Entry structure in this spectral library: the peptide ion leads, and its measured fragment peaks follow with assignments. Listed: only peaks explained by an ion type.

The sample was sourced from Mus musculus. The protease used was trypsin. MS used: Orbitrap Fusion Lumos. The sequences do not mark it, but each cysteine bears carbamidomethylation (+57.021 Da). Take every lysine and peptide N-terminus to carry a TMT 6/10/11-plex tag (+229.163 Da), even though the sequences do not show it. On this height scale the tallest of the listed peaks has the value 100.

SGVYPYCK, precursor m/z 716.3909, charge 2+
133.04 4 immonium C(cam)
136.08 11 immonium Y
230.17 100 tag ion
289.21 9 a1
317.20 9 b1
346.23 5 a2
374.22 15 b2
376.28 22 y1
445.30 33 a3
473.29 38 b3
536.31 16 y2
608.36 8 a4
636.36 24 b4
699.37 7 y3
796.42 43 y4
868.48 7 a6
896.47 7 b6
959.49 12 y5
Conf.: very strong, 99%

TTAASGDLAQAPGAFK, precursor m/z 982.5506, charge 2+
230.17 100 tag ion
303.22 7 a1
331.22 10 b1
376.28 44 y1
432.27 12 b2
475.31 7 a3
503.30 17 b3
523.34 14 y2
574.34 17 b4
748.46 50 y5
819.49 7 y6
833.42 44 b7
946.50 17 b8
1017.54 11 b9
1145.60 16 b10
1216.64 7 b11
Conf.: very strong, 99%

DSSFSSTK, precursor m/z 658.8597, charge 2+
230.17 100 tag ion
317.20 5 a1
345.20 17 b1
376.28 27 y1
432.23 6 b2
477.33 4 y2
491.27 3 a3
519.26 5 b3
638.33 4 a4
651.39 6 y4
666.33 4 b4
753.36 7 b5
822.38 3 b6-H2O
840.40 8 b6
972.52 6 y7
Conf.: very strong, 99%